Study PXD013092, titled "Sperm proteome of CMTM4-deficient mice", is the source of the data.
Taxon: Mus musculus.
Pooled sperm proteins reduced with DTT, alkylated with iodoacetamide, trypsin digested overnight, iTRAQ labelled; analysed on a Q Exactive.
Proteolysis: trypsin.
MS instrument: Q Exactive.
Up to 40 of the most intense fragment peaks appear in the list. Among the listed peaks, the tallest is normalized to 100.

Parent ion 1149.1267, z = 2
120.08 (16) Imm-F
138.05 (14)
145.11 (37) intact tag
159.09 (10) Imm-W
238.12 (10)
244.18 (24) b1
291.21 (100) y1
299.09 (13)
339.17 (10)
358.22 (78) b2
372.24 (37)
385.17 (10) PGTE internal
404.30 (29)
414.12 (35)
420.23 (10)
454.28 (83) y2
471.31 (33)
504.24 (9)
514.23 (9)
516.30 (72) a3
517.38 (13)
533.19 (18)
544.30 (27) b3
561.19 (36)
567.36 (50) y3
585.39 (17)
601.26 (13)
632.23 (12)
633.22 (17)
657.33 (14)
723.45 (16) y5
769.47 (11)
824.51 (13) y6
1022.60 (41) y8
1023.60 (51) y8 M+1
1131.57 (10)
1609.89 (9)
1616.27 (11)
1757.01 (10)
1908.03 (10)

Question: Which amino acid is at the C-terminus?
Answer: The residue is lysine (K).

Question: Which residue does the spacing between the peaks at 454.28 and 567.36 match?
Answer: For a gap of 113.08, the match is leucine or isoleucine (L/I), with residue mass 113.08.

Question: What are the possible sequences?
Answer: [+144.1021]-VNWPGTEFSLPTTGVLYK[+144.1021]
Match probability: 99%
Next best: none

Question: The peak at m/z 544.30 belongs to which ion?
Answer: The ion b3 accounts for m/z 544.30: the first 3 residues (VNW), charge 1+.